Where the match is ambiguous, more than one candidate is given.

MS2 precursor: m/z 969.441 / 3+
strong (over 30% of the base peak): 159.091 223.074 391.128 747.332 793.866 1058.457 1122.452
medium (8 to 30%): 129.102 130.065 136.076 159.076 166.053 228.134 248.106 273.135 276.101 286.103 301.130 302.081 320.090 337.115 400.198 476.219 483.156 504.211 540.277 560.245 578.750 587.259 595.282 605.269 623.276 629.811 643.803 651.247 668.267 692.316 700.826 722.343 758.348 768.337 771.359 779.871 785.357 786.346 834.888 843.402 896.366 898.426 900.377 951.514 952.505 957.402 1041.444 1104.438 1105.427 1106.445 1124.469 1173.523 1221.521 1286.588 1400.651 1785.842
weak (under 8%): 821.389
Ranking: {"TC(+71.04)DIKDPSQNINWVVPEGGGGPAYNGM(+15.99)": "75%"}
Observed mass: 2905.301 Da
Interpreted peaks:
ion	m/z
y12	1122.452
b13^2+	793.866
imm(W)	159.091
b3	391.128
b6	747.332
y2	223.074
y12-64	1058.457
b10^2+	587.259
b12^2+	700.826
y1	166.053
b2	276.101
y12-17	1105.427
internal-NW	301.130
b4	504.211
y2-64	159.076
y6	668.267
internal-NWV	400.198
y13	1221.521
b13-17^2+	785.357
y3	337.115
b12	1400.651
b11^2+	643.803
a2	248.106
b11	1286.588
y4-17	483.156
y3-17	320.090
imm(Y)	136.076
internal-PSQNI	540.277
b12-17^2+	692.316
y12-18	1104.438
b14-17^2+	834.888
y6-17	651.247
b10	1173.523
internal-NW-28	273.135
a4	476.219
b14^2+	843.402
internal-NI	228.134
y10	896.366
b10-17^2+	578.750

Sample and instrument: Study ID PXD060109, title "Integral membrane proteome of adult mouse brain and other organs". The biological material was derived from Mus musculus. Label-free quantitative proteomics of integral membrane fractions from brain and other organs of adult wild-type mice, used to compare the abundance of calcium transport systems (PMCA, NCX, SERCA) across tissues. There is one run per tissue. Conditions of this sample: genotype: wild type; material: heart; extract: integral membrane fraction (carbonate-extracted); time: adult. Enzyme: trypsin.